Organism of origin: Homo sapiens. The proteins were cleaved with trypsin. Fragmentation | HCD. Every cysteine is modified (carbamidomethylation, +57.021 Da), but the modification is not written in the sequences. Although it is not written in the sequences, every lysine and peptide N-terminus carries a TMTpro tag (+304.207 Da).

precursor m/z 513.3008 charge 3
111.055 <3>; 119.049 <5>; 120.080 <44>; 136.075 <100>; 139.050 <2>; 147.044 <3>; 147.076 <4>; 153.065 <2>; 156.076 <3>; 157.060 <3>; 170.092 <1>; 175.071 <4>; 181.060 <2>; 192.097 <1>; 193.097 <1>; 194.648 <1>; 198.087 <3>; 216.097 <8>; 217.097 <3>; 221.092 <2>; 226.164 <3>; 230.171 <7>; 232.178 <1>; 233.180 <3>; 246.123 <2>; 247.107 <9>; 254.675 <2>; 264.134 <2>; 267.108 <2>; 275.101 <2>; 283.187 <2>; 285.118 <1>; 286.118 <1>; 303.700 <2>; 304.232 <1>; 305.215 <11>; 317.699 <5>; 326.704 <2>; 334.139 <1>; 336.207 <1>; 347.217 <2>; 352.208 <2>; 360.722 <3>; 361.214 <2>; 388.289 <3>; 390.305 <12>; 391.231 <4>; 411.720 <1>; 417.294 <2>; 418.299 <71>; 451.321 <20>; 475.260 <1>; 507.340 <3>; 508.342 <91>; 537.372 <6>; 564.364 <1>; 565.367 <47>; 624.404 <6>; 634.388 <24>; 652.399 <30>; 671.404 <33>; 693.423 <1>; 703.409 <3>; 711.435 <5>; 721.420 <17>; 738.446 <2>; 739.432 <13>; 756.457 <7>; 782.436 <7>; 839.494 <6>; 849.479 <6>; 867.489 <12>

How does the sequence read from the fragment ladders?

The 3+ precursor ion, m/z 513.3008, has neutral mass 1536.881 Da.

y series, reading in from the C-terminus, initial value water plus a proton (19.018):
y1 451.321: +432.303 = K(+304.21)
y2 508.342: +57.021 = G
y3 671.404: +163.062 = Y
Step from the final y ion to the whole peptide (MH+): 866.48 = residues not identified by this step

The b series goes from the N-terminus, and its starting value is a proton (1.007):
b1 418.299: +417.292 = L/I with the terminal +304.21
b2 565.367: +147.068 = F
b3 652.399: +87.032 = S
b4 739.432: +87.033 = S
b5 867.489: +128.057 = Q
Delta (MH+ - H2O - last b): 652.39 = residues not identified by this step

Match: LFSSQYGK, calculated mass 1536.880 Da. Note that the steps do not separate L from I.

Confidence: confident
Annotated peaks: 136.075 is immonium Y, 508.342 is y2, 418.299 is b1, 565.367 is b2, 120.080 is immonium F, 671.404 is y3, 652.399 is b3, 634.388 is b3-18, 451.321 is y1, 721.420 is b4-18, 739.432 is b4, 390.305 is a1, 867.489 is b5, 305.215 is intact tag, 216.097 is int. SQ, 782.436 is y4-17, 839.494 is a5, 537.372 is a2, 624.404 is a3, 849.479 is b5-18, 711.435 is a4, 147.076 is int. SS-28, 175.071 is int. SS, 157.060 is int. SS-18, 226.164 is y1^2, 198.087 is int. SQ-18, 254.675 is y2^2, 221.092 is int. YG, 193.097 is int. YG-28, 336.207 is y3^2